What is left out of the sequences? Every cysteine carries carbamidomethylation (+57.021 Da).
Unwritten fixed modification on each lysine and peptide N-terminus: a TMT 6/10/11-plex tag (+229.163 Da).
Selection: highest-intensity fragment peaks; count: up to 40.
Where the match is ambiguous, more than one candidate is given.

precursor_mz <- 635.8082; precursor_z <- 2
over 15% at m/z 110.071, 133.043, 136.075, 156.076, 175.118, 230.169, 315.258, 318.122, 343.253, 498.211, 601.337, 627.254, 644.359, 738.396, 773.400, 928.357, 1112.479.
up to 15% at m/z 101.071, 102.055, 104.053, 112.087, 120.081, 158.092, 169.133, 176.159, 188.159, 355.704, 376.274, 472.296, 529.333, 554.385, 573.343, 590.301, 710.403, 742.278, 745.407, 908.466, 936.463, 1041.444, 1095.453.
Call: LWDEYCR
Match confidence: 99%
Calculated mass: 1269.6015 Da
Precursor mass error: +0.3 ppm
Explained intensity: 60%
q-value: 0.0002
Protein: Delta(14)-sterol reductase (NEMVEDRAFT_v1g136737, A7SXI1)
Order not fixed by the main ion series: none
Interpreted peaks:
| m/z | ion |
|---|---|
| 175.118 | y1 |
| 498.211 | y3 |
| 627.254 | y4 |
| 742.278 | y5 |
| 928.357 | y6 |
| 343.253 | b1 |
| 529.333 | b2 |
| 644.359 | b3 |
| 773.400 | b4 |
| 936.463 | b5 |
| 158.092 | y1-NH3 |
| 318.122 | y2-NH3 |
| 315.258 | a1 |
| 745.407 | a4 |
| 908.466 | a5 |
| 102.055 | E immonium |
| 112.087 | R-NH3 immonium |
| 133.043 | C(cam) immonium |
| 136.075 | Y immonium |
| 230.169 | intact tag |

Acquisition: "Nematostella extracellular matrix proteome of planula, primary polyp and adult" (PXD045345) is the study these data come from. Sample from Nematostella vectensis. Sample details: material: decellularized mesoglea (extracellular matrix). Enzymatic digestion was performed using trypsin. Note that the instrument was Q Exactive.